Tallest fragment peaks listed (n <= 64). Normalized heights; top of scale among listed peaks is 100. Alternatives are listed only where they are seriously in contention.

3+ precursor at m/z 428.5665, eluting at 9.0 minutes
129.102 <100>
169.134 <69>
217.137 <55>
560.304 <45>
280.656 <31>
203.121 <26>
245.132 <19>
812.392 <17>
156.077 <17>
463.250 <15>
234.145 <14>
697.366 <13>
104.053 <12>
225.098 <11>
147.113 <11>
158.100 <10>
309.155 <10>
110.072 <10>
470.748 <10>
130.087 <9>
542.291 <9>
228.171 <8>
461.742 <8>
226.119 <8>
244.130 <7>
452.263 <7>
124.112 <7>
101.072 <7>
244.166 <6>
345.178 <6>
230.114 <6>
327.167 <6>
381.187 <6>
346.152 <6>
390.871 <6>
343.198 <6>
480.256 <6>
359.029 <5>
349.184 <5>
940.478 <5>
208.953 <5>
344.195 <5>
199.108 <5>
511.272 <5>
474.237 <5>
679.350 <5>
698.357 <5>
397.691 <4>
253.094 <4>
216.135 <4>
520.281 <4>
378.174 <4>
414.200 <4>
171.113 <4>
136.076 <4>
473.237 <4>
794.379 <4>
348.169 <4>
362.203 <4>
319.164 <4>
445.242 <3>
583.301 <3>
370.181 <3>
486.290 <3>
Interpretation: IMVKN[Deamidated]HPTQSK
Posterior probability: 90%
Precursor mass error: +5.7 ppm; Bond coverage: 10 of 10; Precursor neutral mass: 1282.678 Da; Order not fixed by the main ion series: none
Assignments:
Imm-Q 101.072
Imm-M 104.053
Imm-H 110.072
y1-H2O+ 129.102
y1-NH3+ 130.087
y1+ 147.113
int PT-CO 171.113
int PT 199.108
y2-H2O+ 216.135
a2+ 217.137
int N[Deamidated]H-CO 225.098
int VK 228.171
int TQ 230.114
y2+ 234.145
int KN[Deamidated] 244.130
b2+ 245.132
int N[Deamidated]H 253.094
y5++ 280.656
int PTQ-H2O 309.155
int PTQ 327.167
int VKN[Deamidated] 343.198
b3+ 344.195
y3-NH3+ 345.178
y6++ 349.184
y3+ 362.203
int KN[Deamidated]H 381.187
y10+++ 390.871
y7-H2O++ 397.691
int PTQS 414.200
y4-H2O+ 445.242
b8++ 461.742
y4+ 463.250
y8++ 470.748
int MVKN[Deamidated] 474.237
int VKN[Deamidated]H 480.256
y9-H2O++ 511.272
y9++ 520.281
y5-H2O+ 542.291
y5+ 560.304
y6-H2O+ 679.350
y6+ 697.366
y7-H2O+ 794.379
y7+ 812.392
y8+ 940.478

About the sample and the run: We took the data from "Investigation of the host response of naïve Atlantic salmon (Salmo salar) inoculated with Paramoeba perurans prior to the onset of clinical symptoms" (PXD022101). Sample source (organism): Salmo salar. The sample: material: blood serum. Proteolytic enzyme: trypsin. Setup: Q Exactive, HCD.